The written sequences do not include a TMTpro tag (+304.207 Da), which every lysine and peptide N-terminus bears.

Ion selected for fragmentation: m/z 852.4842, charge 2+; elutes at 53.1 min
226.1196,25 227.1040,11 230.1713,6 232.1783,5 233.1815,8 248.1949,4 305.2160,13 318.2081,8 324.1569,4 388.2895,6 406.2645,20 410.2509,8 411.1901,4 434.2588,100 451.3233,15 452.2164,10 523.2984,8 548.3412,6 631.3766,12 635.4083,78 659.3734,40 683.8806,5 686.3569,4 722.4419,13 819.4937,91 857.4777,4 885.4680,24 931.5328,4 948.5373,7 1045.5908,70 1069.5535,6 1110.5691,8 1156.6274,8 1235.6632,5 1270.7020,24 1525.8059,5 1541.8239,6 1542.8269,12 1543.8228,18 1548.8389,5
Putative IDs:
- EPQPEPSPSK (almost certain)
PTMs: only the fixed ones; Chemical formula: C63[13C]14H124N14[15N]4O24; Error: +8.9 ppm; Explained intensity: 84%; Bond coverage: 7 of 9; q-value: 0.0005; Organism: Mus musculus
Peak identities:
b1: 434.2588
y5: 819.4937
y3: 635.4083
y7: 1045.5908
b3: 659.3734
internal PQ: 226.1196
b5: 885.4680
y9: 1270.7020
a1: 406.2645
y1: 451.3233
y4: 722.4419
cleaved tag: 305.2160
a3: 631.3766
internal PE: 227.1040
internal PQPE: 452.2164
y8-NH3: 1156.6274
y7 2+: 523.2984
y5 2+: 410.2509
y6: 948.5373
b7: 1069.5535
internal PEPS: 411.1901
a5: 857.4777
internal PEP: 324.1569

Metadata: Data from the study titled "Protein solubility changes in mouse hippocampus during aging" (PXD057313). The sample was obtained from Mus musculus. Sample details: run type: fraction series; material: hippocampus; fraction: 27. Digestion of the proteins employed trypsin. Acquisition details: instrument Orbitrap Exploris 480, fragmentation HCD.